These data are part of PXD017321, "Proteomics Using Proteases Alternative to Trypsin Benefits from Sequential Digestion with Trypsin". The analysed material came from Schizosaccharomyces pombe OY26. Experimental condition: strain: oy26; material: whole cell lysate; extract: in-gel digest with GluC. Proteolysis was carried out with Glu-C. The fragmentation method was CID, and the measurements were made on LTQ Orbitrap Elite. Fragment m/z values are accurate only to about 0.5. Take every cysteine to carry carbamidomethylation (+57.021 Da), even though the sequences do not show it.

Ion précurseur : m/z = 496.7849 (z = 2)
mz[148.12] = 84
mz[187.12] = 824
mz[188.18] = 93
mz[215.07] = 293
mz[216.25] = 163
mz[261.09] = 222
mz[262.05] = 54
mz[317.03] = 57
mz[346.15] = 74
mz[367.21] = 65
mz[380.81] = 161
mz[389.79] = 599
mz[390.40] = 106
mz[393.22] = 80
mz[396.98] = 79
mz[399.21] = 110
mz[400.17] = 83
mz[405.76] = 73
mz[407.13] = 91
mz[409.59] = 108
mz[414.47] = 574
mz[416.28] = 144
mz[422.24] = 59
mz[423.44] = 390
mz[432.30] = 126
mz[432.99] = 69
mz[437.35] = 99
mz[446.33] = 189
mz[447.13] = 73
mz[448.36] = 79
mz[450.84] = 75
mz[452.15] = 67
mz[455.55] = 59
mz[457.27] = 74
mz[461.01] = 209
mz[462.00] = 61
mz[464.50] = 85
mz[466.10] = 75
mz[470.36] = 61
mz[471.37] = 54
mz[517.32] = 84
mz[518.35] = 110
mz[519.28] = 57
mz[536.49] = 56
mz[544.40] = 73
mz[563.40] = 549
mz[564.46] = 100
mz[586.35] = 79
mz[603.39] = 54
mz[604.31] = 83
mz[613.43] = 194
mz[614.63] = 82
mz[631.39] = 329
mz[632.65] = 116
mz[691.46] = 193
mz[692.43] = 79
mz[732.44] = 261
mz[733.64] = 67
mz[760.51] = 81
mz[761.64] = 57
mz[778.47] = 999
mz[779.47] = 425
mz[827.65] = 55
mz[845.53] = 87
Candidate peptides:
- TLSKSSKLE - secure, 99%
PTMs: none
Molecular formula: C42H77N11O16
Monoisotopic mass: 991.5550 Da
Intensity explained: 56%
Cleavages seen: 8 of 8
Protein: Sporulation-specific protein 15 (spo15, Q10411)
Neutral mass: 991.555 Da
Residues whose order the peaks leave open: none
Labelled peaks:
  148.12 y1
  187.12 a2
  215.07 b2
  261.09 y2
  389.79 y7²⁺
  423.44 b8²⁺
  446.33 y8²⁺
  517.32 b5
  563.40 y5
  564.46 y5+i
  586.35 b6-H2O
  604.31 b6
  691.46 y6
  692.43 y6+i
  732.44 b7
  733.64 b7+i
  760.51 y7-H2O
  778.47 y7
  779.47 y7+i
  827.65 b8-H2O
  845.53 b8